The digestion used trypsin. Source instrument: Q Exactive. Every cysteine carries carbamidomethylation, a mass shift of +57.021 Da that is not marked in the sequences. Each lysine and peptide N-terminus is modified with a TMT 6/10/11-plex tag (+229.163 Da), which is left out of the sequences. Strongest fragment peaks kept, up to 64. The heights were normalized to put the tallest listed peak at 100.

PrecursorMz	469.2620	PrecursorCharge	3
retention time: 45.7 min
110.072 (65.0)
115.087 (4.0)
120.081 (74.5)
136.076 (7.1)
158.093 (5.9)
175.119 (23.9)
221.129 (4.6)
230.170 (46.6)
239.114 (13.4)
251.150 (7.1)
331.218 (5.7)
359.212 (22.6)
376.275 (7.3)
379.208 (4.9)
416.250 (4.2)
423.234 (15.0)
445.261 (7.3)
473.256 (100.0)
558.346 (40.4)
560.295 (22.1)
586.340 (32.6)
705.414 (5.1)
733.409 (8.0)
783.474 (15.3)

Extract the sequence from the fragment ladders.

The neutral mass of the precursor (m/z 469.2620, 3+) is 1404.764 Da.

y series, read from the C-terminus, beginning at water plus a proton (19.018):
y1 175.119: +156.101 = R
y3 423.234: +248.115 = a gap that may be F + T (this step gives no order)
y4 560.295: +137.061 = H
From the last y ion up to MH+: 845.48 = unidentified residues

The b ions, taken from the N-terminus, build up from a proton (1.007):
b1 359.212: +358.205 = E with the terminal +229.16
b2 473.256: +114.044 = N
b3 586.340: +113.084 = L/I
b4 733.409: +147.069 = F

From b 733.409, y 560.295 and the neutral mass: 113.07 = L/I

These singly charged ions give only part of the sequence: ENLFLH<gap 248.115>R. Any L could be I.

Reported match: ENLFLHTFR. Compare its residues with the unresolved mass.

248.115 = TF (calculated 248.116)
Calculated mass 1404.772 Da; observed 1404.764 Da.

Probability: 0.99
Fragment ions: H immonium = 110.072, F immonium = 120.081, y1-NH3 = 158.093, y1 = 175.119, tag ion = 230.170, internal HT = 239.114, internal LH = 251.150, a1 = 331.218, b1 = 359.212, y3 = 423.234, a2 = 445.261, b2 = 473.256, a3 = 558.346, y4 = 560.295, b3 = 586.340, a4 = 705.414, b4 = 733.409